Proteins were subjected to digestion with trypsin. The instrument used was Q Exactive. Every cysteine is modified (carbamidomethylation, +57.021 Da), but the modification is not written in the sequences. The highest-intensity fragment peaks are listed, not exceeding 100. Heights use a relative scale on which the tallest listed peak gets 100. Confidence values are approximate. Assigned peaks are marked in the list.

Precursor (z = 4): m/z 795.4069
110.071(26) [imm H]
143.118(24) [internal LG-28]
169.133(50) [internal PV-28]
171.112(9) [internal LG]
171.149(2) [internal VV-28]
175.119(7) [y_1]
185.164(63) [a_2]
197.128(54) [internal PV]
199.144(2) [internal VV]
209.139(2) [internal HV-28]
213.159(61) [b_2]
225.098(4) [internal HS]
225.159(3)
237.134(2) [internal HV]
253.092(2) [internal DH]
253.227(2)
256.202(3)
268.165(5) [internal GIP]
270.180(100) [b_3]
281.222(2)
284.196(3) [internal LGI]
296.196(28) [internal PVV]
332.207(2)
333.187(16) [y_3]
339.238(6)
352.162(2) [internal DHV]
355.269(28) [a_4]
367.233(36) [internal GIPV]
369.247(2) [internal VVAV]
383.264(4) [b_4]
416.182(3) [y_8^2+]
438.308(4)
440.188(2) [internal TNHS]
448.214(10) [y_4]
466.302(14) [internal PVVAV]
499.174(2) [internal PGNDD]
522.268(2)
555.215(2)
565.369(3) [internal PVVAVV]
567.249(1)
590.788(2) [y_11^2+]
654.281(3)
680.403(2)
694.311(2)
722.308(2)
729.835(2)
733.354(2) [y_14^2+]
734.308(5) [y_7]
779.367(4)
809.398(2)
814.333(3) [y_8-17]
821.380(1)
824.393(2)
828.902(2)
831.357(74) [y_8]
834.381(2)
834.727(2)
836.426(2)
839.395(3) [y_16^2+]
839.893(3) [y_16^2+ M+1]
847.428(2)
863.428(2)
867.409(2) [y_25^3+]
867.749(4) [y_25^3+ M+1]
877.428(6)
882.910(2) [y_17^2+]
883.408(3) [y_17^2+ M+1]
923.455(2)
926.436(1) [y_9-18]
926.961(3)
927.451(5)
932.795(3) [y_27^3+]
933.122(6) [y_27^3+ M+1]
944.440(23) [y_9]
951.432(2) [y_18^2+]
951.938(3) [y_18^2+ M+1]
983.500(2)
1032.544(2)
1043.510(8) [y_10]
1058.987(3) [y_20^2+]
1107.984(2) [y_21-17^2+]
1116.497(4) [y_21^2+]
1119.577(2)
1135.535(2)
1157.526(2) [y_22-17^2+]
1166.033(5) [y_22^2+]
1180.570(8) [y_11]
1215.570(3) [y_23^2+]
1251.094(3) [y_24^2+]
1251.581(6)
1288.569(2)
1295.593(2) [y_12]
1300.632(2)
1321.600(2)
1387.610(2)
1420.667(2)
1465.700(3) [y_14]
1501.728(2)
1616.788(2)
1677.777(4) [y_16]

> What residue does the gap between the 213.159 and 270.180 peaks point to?
A residue mass of 57.021, that of glycine (G), matches the observed gap of 57.021.

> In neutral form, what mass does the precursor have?
The neutral mass is 3177.598 Da, from (m/z − 1.00728) × 4.

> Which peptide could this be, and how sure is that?
VLGIPVVAVVDTNHSPDGIDHVIPGNDDSAR, 99%